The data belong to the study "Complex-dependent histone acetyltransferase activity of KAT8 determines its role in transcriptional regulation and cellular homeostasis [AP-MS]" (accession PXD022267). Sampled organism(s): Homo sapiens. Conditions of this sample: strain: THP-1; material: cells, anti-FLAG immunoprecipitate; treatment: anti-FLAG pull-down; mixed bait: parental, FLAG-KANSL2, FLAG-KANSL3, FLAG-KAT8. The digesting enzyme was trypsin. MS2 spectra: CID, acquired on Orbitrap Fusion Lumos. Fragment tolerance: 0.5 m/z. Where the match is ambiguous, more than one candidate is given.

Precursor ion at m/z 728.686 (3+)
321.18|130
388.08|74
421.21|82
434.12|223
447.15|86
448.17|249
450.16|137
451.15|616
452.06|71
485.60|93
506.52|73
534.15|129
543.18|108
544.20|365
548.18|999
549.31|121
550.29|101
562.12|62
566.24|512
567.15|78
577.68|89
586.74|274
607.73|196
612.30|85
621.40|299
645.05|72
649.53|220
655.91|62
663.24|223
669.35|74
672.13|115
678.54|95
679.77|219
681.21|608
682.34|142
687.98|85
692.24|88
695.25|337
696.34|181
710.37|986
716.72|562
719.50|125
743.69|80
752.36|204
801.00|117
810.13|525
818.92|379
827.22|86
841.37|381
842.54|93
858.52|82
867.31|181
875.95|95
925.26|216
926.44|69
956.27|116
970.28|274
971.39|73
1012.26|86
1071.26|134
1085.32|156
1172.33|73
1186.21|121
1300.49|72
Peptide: (tmtpro)-ENPPVEDSSDEDDK(tmtpro) 99%
Modifications: a TMTpro tag on the N-terminus and a TMTpro tag on K14 | Chemical formula: C78[13C]14H144N18[15N]4O38 | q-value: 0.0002 | From protein: Dolichyl-diphosphooligosaccharide--protein glycosyltransferase subunit STT3B (STT3B, Q8TCJ2) | Order not fixed by the main ion series: P3-V5
Assigned peaks:
| m/z | ion |
|---|---|
| 434.12 | b1 |
| 451.15 | y1 |
| 452.06 | y1 M+1 |
| 506.52 | y6^2 |
| 534.15 | b7-H2O^2 |
| 543.18 | b7^2 |
| 548.18 | b2 |
| 549.31 | b2 M+1 |
| 566.24 | y2 |
| 567.15 | y2 M+1 |
| 577.68 | b8-H2O^2 |
| 586.74 | b8^2 |
| 607.73 | y8^2 |
| 621.40 | b9-H2O^2 |
| 663.24 | y3-H2O or y9-H2O^2 |
| 672.13 | y9^2 |
| 681.21 | y3 |
| 682.34 | y3 M+1 |
| 687.98 | b10^2 |
| 752.36 | b11^2 |
| 810.13 | y4 or b12^2 |
| 818.92 | y12^2 |
| 841.37 | b5 |
| 842.54 | b5 M+1 |
| 875.95 | y13^2 |
| 925.26 | y5 |
| 926.44 | y5 M+1 |
| 970.28 | b6 |
| 971.39 | b6 M+1 |
| 1012.26 | y6 |
| 1085.32 | b7 |
| 1172.33 | b8 |